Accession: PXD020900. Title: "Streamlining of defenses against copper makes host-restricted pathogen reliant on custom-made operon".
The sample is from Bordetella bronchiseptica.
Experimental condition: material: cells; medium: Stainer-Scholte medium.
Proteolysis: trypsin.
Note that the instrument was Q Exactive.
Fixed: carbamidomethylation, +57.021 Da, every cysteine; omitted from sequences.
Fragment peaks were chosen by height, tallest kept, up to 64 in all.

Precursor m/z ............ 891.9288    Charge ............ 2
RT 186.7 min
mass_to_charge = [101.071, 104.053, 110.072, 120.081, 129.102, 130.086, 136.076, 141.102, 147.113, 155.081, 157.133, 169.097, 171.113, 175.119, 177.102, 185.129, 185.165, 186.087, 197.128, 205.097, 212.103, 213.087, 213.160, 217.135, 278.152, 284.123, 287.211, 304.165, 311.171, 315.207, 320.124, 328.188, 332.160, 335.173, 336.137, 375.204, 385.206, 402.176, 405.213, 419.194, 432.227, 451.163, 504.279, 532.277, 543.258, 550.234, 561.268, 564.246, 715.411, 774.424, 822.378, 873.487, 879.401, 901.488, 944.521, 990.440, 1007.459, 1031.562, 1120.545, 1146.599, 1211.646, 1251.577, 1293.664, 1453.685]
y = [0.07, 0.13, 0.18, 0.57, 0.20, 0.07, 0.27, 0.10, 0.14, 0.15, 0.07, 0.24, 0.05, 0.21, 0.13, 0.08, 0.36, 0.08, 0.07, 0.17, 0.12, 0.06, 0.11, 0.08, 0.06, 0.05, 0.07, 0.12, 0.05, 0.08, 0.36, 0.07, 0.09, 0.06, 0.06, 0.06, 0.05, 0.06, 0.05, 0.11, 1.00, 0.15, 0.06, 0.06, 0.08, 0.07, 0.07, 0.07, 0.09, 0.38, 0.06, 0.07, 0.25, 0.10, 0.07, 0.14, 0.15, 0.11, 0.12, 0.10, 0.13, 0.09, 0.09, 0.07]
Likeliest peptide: VIDGFMIQGGGFEPGMK, very high
Modifications: none
Monoisotopic mass: 1781.8481 Da
Mass error: -2.8 ppm
Bond coverage: 13 of 16
Species: Bordetella bronchiseptica
Measured neutral mass: 1781.843 Da
Peak assignments: y1 = 147.113; y2 = 278.152; y3 = 335.173; y4 = 432.227; y5 = 561.268; y8 = 822.378; y9 = 879.401; y10 = 1007.459; y11 = 1120.545; y12 = 1251.577; b2 = 213.160; b3 = 328.188; b4 = 385.206; b5 = 532.277; y1-H2O = 129.102; y1-NH3 = 130.086; y5-H2O = 543.258; y10-NH3 = 990.440; a2 = 185.165; a5 = 504.279; int PG = 155.081; int GF-CO = 177.102; int QG = 186.087; int GF = 205.097; int EPG = 284.123; int DGF = 320.124; int GFM = 336.137; int DGFM = 451.163; Q immonium = 101.071; M immonium = 104.053; F immonium = 120.081